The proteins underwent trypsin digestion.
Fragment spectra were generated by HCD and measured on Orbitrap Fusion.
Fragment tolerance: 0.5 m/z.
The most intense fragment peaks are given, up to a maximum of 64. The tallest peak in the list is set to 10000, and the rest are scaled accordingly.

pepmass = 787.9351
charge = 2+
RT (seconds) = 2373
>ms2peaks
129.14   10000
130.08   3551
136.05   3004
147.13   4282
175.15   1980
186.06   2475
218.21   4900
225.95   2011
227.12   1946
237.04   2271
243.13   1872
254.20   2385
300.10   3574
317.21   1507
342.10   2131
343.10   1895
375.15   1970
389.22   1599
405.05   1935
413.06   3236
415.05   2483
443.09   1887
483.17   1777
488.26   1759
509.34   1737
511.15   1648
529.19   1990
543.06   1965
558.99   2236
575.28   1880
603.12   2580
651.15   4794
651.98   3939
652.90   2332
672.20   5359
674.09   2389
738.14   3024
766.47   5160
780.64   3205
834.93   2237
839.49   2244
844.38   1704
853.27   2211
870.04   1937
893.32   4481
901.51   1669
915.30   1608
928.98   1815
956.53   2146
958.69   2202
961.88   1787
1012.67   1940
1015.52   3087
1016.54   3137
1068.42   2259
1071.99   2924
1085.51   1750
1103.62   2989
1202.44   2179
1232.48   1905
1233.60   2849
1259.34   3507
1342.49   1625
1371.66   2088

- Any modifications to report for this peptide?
  Negative.

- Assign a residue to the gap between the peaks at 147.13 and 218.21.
  Here the gap is 71.08, a match for alanine (A) with its residue mass of 71.04.

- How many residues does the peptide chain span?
  A total of 15 residues.

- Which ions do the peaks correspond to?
  147.13 y1; 218.21 y2; 317.21 y3; 901.51 y8; 1103.62 y10; 129.14 y1-H2O; 254.20 b3-H2O; 1016.54 y9 or b10

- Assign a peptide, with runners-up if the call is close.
  ASLAESDKITLEVAK
Estimated probability: 0.99